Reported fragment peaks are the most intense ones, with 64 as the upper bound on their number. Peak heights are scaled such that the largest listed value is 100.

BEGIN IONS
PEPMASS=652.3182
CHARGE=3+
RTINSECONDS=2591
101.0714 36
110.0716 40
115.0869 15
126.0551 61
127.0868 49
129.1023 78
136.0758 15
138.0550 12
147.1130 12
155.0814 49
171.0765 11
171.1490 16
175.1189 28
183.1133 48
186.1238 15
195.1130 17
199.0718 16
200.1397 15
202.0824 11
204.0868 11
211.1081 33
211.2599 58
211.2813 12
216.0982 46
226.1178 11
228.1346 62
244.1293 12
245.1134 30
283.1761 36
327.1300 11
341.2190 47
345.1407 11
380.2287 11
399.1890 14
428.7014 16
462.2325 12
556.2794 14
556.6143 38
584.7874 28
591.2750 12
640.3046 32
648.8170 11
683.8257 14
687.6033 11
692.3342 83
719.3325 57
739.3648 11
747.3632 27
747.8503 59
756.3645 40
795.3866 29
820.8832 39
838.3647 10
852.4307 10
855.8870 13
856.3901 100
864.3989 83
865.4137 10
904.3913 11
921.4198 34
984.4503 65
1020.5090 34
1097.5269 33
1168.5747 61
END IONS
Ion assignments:
175.1189,y1
462.2325,y4
591.2750,y5
719.3325,y6
856.3901,y7
428.7014,y7 2+
984.4503,y8
1097.5269,y9
1168.5747,y10
584.7874,y10 2+
648.8170,y11 2+
692.3342,y12 2+
756.3645,y13 2+
820.8832,y14 2+
864.3989,y15 2+
921.4198,y16 2+
228.1346,b2
747.3632,b13 2+
640.3046,y11-NH3 2+
683.8257,y12-NH3 2+
747.8503,y13-NH3 2+
855.8870,y15-NH3 2+
211.1081,b2-NH3
200.1397,a2
202.0824,internal NS
216.0982,internal QS
327.1300,internal SEQ-H2O
345.1407,internal SEQ
101.0714,imm(Q)
110.0716,imm(H)
Best match: LNSEQSQALQHQQ[+0.9840]ETGR
Confidence: 80%
Lower-ranked matches: LNSEQSQALQHQ[+0.9840]QETGR, 5%
Localization is not certain.
From protein: Envoplakin (EVPL, Q92817)
Residues: 69-85

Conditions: The sample originates from Homo sapiens. The sample: material: stimulated saliva; extract: LysC and trypsin digest; method: nano-LC C18 reversed phase, Q Exactive HF, top12 DDA HCD. The proteins were cleaved with trypsin. The technique used to fragment the peptides was HCD.